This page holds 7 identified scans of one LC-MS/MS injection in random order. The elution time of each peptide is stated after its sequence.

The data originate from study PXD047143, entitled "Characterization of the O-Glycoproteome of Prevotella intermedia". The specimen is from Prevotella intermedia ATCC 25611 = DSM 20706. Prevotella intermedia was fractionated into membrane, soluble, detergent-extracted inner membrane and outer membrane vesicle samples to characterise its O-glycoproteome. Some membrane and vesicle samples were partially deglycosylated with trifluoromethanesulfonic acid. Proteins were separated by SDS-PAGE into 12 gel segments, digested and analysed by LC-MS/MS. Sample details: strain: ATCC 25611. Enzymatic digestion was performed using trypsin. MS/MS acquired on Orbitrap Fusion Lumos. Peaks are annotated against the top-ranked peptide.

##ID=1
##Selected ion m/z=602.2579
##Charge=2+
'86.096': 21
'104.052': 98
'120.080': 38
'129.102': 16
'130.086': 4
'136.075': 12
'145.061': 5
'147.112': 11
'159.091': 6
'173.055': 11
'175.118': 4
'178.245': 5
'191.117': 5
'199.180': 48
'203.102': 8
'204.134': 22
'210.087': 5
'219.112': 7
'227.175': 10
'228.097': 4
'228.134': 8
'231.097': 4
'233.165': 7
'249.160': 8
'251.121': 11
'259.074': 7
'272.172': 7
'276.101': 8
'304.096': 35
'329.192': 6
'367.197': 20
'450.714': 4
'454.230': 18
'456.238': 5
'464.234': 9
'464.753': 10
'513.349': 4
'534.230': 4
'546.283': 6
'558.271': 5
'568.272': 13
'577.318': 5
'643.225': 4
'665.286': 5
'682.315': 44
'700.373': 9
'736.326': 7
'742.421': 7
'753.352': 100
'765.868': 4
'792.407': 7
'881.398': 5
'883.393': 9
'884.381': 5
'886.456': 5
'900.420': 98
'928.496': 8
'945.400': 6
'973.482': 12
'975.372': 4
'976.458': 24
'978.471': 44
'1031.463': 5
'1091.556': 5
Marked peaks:
| m/z | ion |
|---|---|
| 104.052 | imm(M) |
| 120.080 | imm(F) |
| 129.102 | y1-H2O |
| 130.086 | y1-NH3 |
| 136.075 | imm(Y) |
| 145.061 | a2 |
| 147.112 | y1 |
| 173.055 | b2 |
| 191.117 | internal FA-CO |
| 204.134 | y2 |
| 219.112 | internal FA |
| 276.101 | a3 |
| 304.096 | b3 |
| 367.197 | y3 |
| 450.714 | y8 2+ |
| 454.230 | y4 |
| 568.272 | y5 |
| 665.286 | y6-NH3 |
| 682.315 | y6 |
| 736.326 | y7-NH3 |
| 753.352 | y7 |
| 883.393 | y8-NH3 |
| 900.420 | y8 |
| 1031.463 | y9 |
Best hit: N[Deamidated]GMFANNSYGK - almost certain
Recorded at 31.1 min

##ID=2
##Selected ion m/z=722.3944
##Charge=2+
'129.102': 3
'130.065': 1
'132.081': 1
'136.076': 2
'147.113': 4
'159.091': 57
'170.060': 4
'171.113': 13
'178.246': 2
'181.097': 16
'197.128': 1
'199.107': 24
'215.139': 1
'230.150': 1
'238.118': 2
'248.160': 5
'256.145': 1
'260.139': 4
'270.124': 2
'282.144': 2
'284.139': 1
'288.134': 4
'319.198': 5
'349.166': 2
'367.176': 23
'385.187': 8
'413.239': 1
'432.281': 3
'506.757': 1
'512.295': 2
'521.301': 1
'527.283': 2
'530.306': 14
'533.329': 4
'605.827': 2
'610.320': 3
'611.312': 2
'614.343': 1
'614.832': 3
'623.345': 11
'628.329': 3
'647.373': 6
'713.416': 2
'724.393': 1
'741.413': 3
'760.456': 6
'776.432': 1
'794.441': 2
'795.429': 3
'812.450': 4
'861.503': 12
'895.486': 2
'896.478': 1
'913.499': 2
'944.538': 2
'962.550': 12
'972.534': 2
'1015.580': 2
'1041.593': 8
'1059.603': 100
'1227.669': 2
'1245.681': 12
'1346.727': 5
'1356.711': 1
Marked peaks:
| m/z | ion |
|---|---|
| 129.102 | y1-H2O |
| 147.113 | y1 |
| 159.091 | imm(W) |
| 171.113 | a2 |
| 181.097 | b2-H2O |
| 197.128 | internal TL-H2O |
| 199.107 | b2 |
| 215.139 | internal TL |
| 230.150 | y2-H2O |
| 248.160 | y2 |
| 256.145 | internal WP-CO |
| 260.139 | internal TW-CO |
| 270.124 | internal TW-H2O |
| 284.139 | internal WP |
| 288.134 | internal TW |
| 319.198 | y3 |
| 367.176 | b3-H2O |
| 385.187 | b3 |
| 413.239 | internal PTTL |
| 432.281 | y4 |
| 521.301 | y10-H2O 2+ |
| 527.283 | internal PTTLN |
| 530.306 | y10 2+ |
| 533.329 | y5 |
| 614.343 | y11-H2O 2+ |
| 614.832 | y11-NH3 2+ |
| 623.345 | y11 2+ |
| 628.329 | internal PTTLNT |
| 647.373 | y6 |
| 760.456 | y7 |
| 861.503 | y8 |
| 944.538 | y9-H2O |
| 962.550 | y9 |
| 1041.593 | y10-H2O |
| 1059.603 | y10 |
| 1227.669 | y11-H2O |
| 1245.681 | y11 |
| 1346.727 | y12 |
Best hit: PTWPTTLNTLATK - almost certain
Recorded at 42.5 min

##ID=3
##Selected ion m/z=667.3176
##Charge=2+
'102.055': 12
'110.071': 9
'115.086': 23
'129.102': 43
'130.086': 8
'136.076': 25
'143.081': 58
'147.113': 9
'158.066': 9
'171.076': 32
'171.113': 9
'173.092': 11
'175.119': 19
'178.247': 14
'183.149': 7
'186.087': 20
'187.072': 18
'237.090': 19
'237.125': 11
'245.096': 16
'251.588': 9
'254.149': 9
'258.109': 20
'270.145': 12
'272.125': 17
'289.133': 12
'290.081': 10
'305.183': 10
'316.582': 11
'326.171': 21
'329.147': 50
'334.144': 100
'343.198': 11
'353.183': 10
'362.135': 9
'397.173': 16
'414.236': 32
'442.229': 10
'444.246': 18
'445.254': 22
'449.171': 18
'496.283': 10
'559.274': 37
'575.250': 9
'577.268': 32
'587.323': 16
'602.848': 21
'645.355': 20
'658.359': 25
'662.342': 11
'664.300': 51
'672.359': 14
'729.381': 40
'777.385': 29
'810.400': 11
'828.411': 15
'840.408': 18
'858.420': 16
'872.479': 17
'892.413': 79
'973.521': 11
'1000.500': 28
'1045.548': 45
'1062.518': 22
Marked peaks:
| m/z | ion |
|---|---|
| 102.055 | imm(E) |
| 115.086 | a2 |
| 143.081 | b2 |
| 173.092 | y2-CH4SO |
| 237.090 | y2 |
| 258.109 | internal AEG |
| 270.145 | y3-CH4SO |
| 272.125 | b3 |
| 329.147 | b4 |
| 334.144 | y3 |
| 414.236 | a5 |
| 442.229 | b5 |
| 444.246 | internal DLSK |
| 449.171 | y4 |
| 577.268 | y5 |
| 664.300 | y6 |
| 777.385 | y7 |
| 828.411 | y8-CH4SO |
| 892.413 | y8 |
| 1000.500 | b10 |
| 1062.518 | y10 |
Best hit: AAEGIDLSKDPM[Oxidation]A - almost certain
Recorded at 32.0 min

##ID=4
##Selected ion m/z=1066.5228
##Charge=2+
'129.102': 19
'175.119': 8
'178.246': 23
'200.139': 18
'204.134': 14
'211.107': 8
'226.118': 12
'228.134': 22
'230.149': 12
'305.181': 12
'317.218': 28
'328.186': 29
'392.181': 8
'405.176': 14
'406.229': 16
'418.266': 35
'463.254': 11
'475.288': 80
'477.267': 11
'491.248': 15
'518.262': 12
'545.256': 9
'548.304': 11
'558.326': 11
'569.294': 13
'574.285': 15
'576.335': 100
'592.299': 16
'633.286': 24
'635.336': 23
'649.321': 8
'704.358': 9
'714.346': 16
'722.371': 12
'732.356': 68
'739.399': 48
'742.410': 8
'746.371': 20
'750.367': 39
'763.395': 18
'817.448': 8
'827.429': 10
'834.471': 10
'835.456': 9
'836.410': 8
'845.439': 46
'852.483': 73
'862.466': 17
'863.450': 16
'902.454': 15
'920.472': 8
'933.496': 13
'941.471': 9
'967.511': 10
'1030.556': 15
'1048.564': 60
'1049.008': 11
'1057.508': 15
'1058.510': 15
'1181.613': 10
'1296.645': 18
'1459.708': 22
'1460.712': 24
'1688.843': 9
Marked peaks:
| m/z | ion |
|---|---|
| 129.102 | y1-H2O |
| 200.139 | a2 |
| 211.107 | b2-NH3 |
| 228.134 | b2 |
| 230.149 | y2-H2O |
| 305.181 | y3 |
| 406.229 | y4 |
| 477.267 | y5 |
| 545.256 | b5 |
| 548.304 | y6 |
| 635.336 | y7 |
| 746.371 | y8-NH3 |
| 763.395 | y8 |
| 836.410 | b7 |
| 845.439 | y9-NH3 |
| 862.466 | y9 |
| 933.496 | y10 |
| 1181.613 | y12 |
| 1296.645 | y13 |
| 1459.708 | y14 |
| 1460.712 | y14 M+1 |
| 1688.843 | y16 |
Best hit: NLTDTKYN[Deamidated]TFAVQSAATGTK - almost certain
Recorded at 35.4 min

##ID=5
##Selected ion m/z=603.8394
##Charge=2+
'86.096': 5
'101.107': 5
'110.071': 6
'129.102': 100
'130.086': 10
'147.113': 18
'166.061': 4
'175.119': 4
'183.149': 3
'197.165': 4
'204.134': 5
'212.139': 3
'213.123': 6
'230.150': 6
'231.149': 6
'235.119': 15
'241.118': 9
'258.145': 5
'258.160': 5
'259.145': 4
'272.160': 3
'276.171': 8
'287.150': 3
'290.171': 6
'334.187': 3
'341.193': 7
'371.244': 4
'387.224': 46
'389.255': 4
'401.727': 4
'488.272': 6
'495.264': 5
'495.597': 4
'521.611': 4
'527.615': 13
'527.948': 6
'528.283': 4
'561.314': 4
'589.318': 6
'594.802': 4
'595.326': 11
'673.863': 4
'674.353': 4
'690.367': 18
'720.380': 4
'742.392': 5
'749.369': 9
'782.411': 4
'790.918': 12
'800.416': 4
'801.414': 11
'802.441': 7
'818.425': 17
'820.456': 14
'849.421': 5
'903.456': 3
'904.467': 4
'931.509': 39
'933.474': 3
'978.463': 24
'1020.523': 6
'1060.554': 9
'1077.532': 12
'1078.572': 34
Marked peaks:
| m/z | ion |
|---|---|
| 86.096 | imm(L/I) |
| 101.107 | a1 |
| 129.102 | y1-H2O |
| 130.086 | y1-NH3 |
| 147.113 | y1 |
| 213.123 | internal PE[Methyl]-CO |
| 241.118 | internal PE[Methyl] |
| 258.160 | b2-H2O |
| 259.145 | b2-NH3 |
| 272.160 | y2-H2O |
| 276.171 | b2 |
| 290.171 | y2 |
| 371.244 | b3-H2O |
| 387.224 | y3 |
| 389.255 | b3 |
| 401.727 | b7-H2O 2+ |
| 488.272 | y4 |
| 589.318 | y5 |
| 595.326 | parent-NH3 2+ |
| 690.367 | y6 |
| 800.416 | y7-H2O |
| 802.441 | b7-H2O |
| 818.425 | y7 |
| 820.456 | b7 |
| 931.509 | y8 |
| 1078.572 | y9 |
Best hit: KFLQTTTPE[Methyl]K - highly likely
Recorded at 25.3 min

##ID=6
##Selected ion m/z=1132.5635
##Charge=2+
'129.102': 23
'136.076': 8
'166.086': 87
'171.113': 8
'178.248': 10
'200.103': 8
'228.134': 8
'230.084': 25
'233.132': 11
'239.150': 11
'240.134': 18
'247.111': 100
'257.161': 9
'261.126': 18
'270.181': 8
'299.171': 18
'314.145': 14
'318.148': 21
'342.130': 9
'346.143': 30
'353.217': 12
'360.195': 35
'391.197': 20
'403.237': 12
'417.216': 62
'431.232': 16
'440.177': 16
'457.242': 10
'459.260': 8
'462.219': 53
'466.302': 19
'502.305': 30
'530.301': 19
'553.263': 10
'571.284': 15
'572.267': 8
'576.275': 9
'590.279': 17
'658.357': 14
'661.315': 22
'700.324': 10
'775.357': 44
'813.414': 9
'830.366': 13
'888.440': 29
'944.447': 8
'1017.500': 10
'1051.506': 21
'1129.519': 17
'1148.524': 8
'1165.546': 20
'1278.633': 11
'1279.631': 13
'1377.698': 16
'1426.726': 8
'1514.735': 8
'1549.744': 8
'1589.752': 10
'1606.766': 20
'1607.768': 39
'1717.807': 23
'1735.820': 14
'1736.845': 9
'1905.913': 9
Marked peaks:
| m/z | ion |
|---|---|
| 136.076 | imm(Y) |
| 171.113 | internal LG |
| 200.103 | internal AQ |
| 228.134 | internal LN |
| 233.132 | internal M[Oxidation]L-CO |
| 247.111 | b2 |
| 257.161 | internal QK |
| 261.126 | internal M[Oxidation]L |
| 299.171 | internal GIQ |
| 314.145 | internal NAQ |
| 318.148 | internal M[Oxidation]LG |
| 353.217 | b4-CH4SO |
| 360.195 | b3 |
| 391.197 | internal LNY |
| 417.216 | b4 |
| 431.232 | internal M[Oxidation]LGI |
| 457.242 | internal AQKE |
| 462.219 | y4 |
| 466.302 | b5-CH4SO |
| 502.305 | a5 |
| 530.301 | b5 |
| 572.267 | y5-H2O |
| 590.279 | y5 |
| 658.357 | b6 |
| 661.315 | y6 |
| 775.357 | y7 |
| 888.440 | y8 |
| 1051.506 | y9 |
| 1148.524 | y10-NH3 |
| 1165.546 | y10 |
| 1278.633 | y11 |
| 1279.631 | y11 M+1 |
| 1377.698 | y12 |
| 1549.744 | y14 |
| 1589.752 | y15-NH3 |
| 1606.766 | y15 |
| 1607.768 | y15 M+1 |
| 1717.807 | y16-NH3 |
Best hit: VM[Oxidation]LGIQGGDVLNYINAQKEEG - almost certain
Recorded at 49.1 min

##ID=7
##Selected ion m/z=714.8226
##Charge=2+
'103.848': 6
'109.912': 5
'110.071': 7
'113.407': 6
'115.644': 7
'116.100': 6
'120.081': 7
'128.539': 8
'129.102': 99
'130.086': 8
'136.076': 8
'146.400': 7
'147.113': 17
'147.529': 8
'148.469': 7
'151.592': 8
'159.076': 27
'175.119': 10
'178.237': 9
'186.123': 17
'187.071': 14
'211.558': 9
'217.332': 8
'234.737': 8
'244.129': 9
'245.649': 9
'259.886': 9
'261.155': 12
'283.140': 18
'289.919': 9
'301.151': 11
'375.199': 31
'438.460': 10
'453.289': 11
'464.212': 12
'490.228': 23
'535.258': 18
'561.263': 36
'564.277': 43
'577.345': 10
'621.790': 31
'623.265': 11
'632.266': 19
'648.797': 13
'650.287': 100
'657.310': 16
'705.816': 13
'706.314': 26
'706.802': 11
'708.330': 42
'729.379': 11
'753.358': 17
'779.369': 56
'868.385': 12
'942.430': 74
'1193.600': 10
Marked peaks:
| m/z | ion |
|---|---|
| 120.081 | imm(F) |
| 129.102 | y1-H2O |
| 130.086 | y1-NH3 |
| 136.076 | imm(Y) |
| 147.113 | y1 |
| 159.076 | a2 |
| 186.123 | internal GK |
| 187.071 | b2 |
| 244.129 | y2-NH3 |
| 261.155 | y2 |
| 301.151 | internal N[Deamidated]GK |
| 375.199 | y3 |
| 464.212 | internal N[Deamidated]GKY |
| 490.228 | y4 |
| 561.263 | y5 |
| 564.277 | y10 2+ |
| 621.790 | y11 2+ |
| 632.266 | b6-H2O |
| 648.797 | y12-NH3 2+ |
| 657.310 | y12 2+ |
| 705.816 | parent-H2O 2+ |
| 706.314 | parent-NH3 2+ |
| 708.330 | y6 |
| 779.369 | y7 |
| 868.385 | b8 |
| 942.430 | y8 |
Best hit: DAN[Deamidated]GKYAFADNNK - almost certain
Recorded at 24.8 min